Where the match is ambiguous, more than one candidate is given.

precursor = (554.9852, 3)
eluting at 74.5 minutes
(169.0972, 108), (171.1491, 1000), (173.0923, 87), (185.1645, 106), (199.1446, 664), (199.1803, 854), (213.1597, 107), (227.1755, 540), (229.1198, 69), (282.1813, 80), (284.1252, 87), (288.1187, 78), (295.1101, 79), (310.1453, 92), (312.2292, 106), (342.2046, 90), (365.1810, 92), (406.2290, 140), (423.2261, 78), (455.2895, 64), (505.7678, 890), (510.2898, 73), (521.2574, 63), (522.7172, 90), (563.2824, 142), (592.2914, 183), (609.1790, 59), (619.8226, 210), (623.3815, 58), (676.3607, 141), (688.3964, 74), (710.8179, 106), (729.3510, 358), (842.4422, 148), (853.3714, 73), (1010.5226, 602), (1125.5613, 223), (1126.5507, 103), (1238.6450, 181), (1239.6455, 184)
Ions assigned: y4 (406.2290); y5 +D (521.2574); y6 +A (592.2914); y7 +H (729.3510); y7++ (365.1810); y8 +I (842.4422); y10 +PA (1010.5226); y10++ (505.7678); y11 +D (1125.5613); y11++ (563.2824); y12 +L (1238.6450); y12++ (619.8226); y13++ +I (676.3607); b2 +VV (199.1446); b3 +I (312.2292); a2 (171.1491); internal PA (169.0972); internal AT (173.0923); internal VI-CO (185.1645); internal II-CO (199.1803); internal VI (213.1597); internal II (227.1755); internal LD (229.1198); internal PAI (282.1813); internal DPA (284.1252); internal ILD (342.2046); internal IILD (455.2895); y12 isotope (1239.6455)
First choice: VVIILDPAIHADSATK - 99%
Bond coverage: 10 of 15; Protein's organism: Ramazzottius varieornatus; Measured neutral mass: 1661.934 Da; Order taken from the database: P7-A8, S13-K16

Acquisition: Organisms in this study: Ramazzottius varieornatus and Hypsibius exemplaris. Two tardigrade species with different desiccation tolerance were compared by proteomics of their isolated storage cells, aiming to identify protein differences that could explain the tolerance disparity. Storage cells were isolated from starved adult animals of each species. Recorded for this sample: material: storage cells; treatment: starved 48 h. Digested with trypsin. Fragmentation by HCD; spectra measured on Orbitrap Exploris 480.